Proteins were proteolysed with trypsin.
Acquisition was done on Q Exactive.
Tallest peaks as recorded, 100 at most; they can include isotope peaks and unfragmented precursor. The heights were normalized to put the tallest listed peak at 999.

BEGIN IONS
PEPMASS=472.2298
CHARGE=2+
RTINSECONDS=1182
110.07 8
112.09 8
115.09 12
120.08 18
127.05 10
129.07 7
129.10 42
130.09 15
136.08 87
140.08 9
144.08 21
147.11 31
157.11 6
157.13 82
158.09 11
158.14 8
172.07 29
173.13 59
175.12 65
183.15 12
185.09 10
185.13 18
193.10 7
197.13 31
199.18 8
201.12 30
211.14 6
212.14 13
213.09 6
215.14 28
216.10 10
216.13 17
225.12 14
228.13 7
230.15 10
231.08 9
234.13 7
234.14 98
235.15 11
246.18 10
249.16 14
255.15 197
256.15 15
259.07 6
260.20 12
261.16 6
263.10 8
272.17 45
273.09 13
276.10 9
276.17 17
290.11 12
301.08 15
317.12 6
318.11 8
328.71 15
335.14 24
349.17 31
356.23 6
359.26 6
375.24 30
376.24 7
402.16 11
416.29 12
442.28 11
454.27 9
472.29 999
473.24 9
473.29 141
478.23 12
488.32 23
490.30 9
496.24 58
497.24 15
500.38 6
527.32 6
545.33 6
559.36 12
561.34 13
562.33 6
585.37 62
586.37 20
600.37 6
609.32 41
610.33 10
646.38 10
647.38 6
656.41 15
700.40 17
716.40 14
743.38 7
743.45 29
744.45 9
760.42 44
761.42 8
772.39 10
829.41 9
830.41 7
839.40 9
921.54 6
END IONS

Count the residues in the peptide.
8 residues.

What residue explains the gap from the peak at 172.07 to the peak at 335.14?
It works out to 163.07, which fits tyrosine (Y) (residue mass 163.06).

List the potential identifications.
NGYIFDSK
Conf.: firm, 99%
Could also be: n/a

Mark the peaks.
- y1 +K, 147.11
- y2 +S, 234.14
- y3 +D, 349.17
- y4 +F, 496.24
- y5 +I, 609.32
- y6 +Y, 772.39
- y7 +G, 829.41
- b2 +NG, 172.07
- b3 +Y, 335.14
- y1-18, 129.10
- y1-17, 130.09
- y2-18, 216.13
- y4-18, 478.23
- b3-18, 317.12
- b3-17, 318.11
- a2, 144.08
- imm F, 120.08
- imm Y, 136.08
- y2 iso1, 235.15
- y4 iso1, 497.24
- y5 iso1, 610.33
- y7 iso1, 830.41
Probably co-isolated: ALNTEGVLK [z=2] - b2 185.13, y2 260.20, y3 359.26, y4 416.29, y5 545.33, y6 646.38, y7 760.42